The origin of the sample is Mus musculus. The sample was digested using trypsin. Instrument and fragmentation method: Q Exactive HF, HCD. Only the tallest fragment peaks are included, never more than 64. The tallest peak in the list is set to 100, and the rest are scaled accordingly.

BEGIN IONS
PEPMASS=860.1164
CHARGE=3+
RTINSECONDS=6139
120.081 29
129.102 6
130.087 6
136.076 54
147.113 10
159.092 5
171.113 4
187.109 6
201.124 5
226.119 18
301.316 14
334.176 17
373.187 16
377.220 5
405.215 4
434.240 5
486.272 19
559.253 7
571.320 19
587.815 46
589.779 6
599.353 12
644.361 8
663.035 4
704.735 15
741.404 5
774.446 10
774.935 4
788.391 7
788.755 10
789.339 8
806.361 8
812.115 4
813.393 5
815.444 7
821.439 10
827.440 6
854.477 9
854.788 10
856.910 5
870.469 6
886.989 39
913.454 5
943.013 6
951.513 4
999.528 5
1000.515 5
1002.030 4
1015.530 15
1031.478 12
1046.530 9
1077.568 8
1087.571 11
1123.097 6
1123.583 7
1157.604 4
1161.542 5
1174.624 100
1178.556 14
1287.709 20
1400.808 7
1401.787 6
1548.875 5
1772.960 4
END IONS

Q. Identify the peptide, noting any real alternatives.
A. LGYAGNTEPQFIIPSCIAIRESAK 99%

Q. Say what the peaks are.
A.
120.081: immonium F
129.102: y1-H2O
130.087: y1-NH3
136.076: immonium Y
147.113: y1
171.113: b2
201.124: y2-NH3
226.119: internal-PQ
334.176: b3
373.187: internal-PQF
377.220: a4
405.215: b4
486.272: internal-PQFI
559.253: b6-NH3
587.815: y11++
599.353: internal-PQFII
644.361: y12++
774.446: y7
789.339: b8-NH3
806.361: b8
886.989: y16++
943.013: y17-NH3++
951.513: y17++
1002.030: y18++
1031.478: b10
1077.568: y10
1087.571: y20++
1123.097: y21++
1157.604: y11-NH3
1161.542: b11-NH3
1174.624: y11
1178.556: b11
1287.709: y12
1400.808: y13
1772.960: y16